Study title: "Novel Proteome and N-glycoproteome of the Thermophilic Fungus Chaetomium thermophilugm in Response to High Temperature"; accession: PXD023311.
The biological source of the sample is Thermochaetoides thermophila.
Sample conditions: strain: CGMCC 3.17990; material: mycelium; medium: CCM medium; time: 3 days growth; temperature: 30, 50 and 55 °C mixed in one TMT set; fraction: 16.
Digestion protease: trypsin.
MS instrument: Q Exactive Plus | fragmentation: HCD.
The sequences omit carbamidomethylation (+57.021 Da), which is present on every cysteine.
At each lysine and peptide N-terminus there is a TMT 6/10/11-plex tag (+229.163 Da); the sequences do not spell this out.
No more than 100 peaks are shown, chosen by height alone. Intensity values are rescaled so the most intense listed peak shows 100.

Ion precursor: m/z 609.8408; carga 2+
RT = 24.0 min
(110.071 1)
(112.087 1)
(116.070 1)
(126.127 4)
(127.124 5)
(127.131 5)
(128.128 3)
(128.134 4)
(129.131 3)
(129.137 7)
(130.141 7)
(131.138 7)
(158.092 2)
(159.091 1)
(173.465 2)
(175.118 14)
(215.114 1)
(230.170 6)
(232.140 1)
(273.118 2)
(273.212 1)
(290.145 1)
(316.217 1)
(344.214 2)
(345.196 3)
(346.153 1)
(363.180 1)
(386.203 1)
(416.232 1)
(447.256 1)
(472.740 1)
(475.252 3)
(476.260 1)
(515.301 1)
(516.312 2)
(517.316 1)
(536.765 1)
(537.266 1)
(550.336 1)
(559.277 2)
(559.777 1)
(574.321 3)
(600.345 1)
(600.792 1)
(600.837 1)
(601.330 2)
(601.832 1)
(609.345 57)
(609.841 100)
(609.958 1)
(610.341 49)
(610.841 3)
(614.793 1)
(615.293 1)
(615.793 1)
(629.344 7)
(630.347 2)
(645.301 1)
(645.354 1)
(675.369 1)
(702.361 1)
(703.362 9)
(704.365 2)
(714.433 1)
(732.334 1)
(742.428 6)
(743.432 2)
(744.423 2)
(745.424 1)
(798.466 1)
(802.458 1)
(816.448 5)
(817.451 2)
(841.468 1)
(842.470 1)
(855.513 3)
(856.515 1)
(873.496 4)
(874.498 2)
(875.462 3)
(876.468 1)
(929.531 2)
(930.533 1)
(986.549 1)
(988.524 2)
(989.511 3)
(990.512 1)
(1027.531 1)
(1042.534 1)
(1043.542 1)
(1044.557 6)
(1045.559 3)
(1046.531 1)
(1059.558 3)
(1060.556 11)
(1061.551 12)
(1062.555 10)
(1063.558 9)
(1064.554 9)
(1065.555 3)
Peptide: NMVEILDR (confidence 99%)
Chemical formula: C49[13C]4H92N13[15N]O16S
Theoretical neutral mass: 1217.6641 Da
Precursor error: +2.4 ppm
Backbone bonds with an ion: 7 of 7
Protein: Protein transport protein SEC31 (CTHT_0002660, G0RZE3)
Protein positions: 1136-1143
Taxon: Chaetomium thermophilum
Observed mass: 1217.667 Da
Fragment ions:
- precursor++, 609.841
- precursor++ iso1, 610.341
- y1, 175.118
- b4, 703.362
- reporter ion, 129.137
- reporter ion, 130.141
- reporter ion, 131.138
- intact tag, 230.170
- b7, 1044.557
- b5, 816.448
- reporter ion, 127.131
- reporter ion, 127.124
- reporter ion, 126.127
- reporter ion, 128.134
- b3, 574.321
- reporter ion, 129.131
- b2, 475.252
- reporter ion, 128.128
- b7 iso1, 1045.559
- precursor++ iso2, 610.841
- y7, 875.462
- y4, 516.312
- y6, 744.423
- b4 iso1, 704.365
- b1, 344.214
- precursor-NH3++, 601.330
- b5 iso1, 817.451
- b6, 929.531
- y2-NH3, 273.118
- y1-NH3, 158.092
- y3-NH3, 386.203
- imm(R-NH3), 112.087
- precursor-NH3++ iso1, 601.832
- y5, 645.354
- precursor-H2O++, 600.837
- a4, 675.369
- a1, 316.217
- y4 iso1, 517.316
- y6 iso1, 745.424
- b6 iso1, 930.533
- b7-NH3, 1027.531
- y7 iso1, 876.468
- a2, 447.256
- y2, 290.145
Probably mixed in: DAVNIIMGR (2+, m/z 609.35): y2 232.140, y3 363.180, b2 416.232, y4 476.260, b3 515.301, b4 629.344, b5 742.428, y7 802.458, b6 855.513, y8 873.496, b7 986.549